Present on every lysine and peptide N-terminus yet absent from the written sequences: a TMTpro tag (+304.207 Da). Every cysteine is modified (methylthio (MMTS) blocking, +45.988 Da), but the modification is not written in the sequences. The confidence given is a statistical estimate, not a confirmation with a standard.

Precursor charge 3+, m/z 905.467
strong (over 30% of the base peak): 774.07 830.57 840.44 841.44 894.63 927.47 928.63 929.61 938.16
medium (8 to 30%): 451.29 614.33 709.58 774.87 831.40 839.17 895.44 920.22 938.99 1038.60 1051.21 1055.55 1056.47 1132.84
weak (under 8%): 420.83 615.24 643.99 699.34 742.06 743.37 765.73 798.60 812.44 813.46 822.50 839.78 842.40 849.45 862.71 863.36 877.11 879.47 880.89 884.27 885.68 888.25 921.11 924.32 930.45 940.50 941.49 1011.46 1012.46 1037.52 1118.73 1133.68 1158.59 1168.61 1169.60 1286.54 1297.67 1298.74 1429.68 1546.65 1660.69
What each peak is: y(1) +K (451.29), y(2) +Y (614.33), y(3) +E (743.37), y(4) +P (840.44), y(4)++ (420.83), y(5) +S (927.47), y(6) +Q (1055.55), y(7) +L (1168.61), y(8) +E (1297.67), b(3) +HQE (699.34), b(4) +L (812.44), b(5) +Q (940.50), b(6) +A (1011.46), b(7) +M[Oxidation] (1158.59), b(8) +Q (1286.54), b(8)++ (643.99), b(9)++ +M (709.58), b(10) +E (1546.65), b(10)++ (774.07), b(11)++ +L (830.57), b(12)++ +Q (894.63), b(13)++ +S (938.16), b(15)++ +PE (1051.21), b(16)++ +Y (1132.84), y(4)-H2O (822.50), y(6)-H2O (1037.52), y(6)-NH3 (1038.60), y(2) isotope (615.24), b(4) isotope (813.46), y(4) isotope (841.44), b(6) isotope (1012.46), y(6) isotope (1056.47), y(7) isotope (1169.60), y(8) isotope (1298.74)
What it could be:
1) HQELQAM[Oxidation]QMELQSPEYK (confidence 98%)
Formula: C105[13C]14H190N26[15N]4O37S2 | Bond coverage: 14 of 16 | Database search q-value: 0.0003 | Organism: Homo sapiens | Precursor neutral mass: 2713.379 Da | Order not shown by the fragments: H1-E3

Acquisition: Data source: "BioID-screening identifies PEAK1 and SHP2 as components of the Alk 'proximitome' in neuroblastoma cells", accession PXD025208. The biological material was derived from Homo sapiens. Sample details: strain: neuroblastoma cell line expressing inducible ALK-BirA*; material: cells; extract: streptavidin pull-down of biotinylated proteins. Proteolysis: trypsin. Mass spectrometer Orbitrap Fusion Lumos, fragmentation CID. Low-resolution MS/MS; allow 0.5 m/z on fragment masses.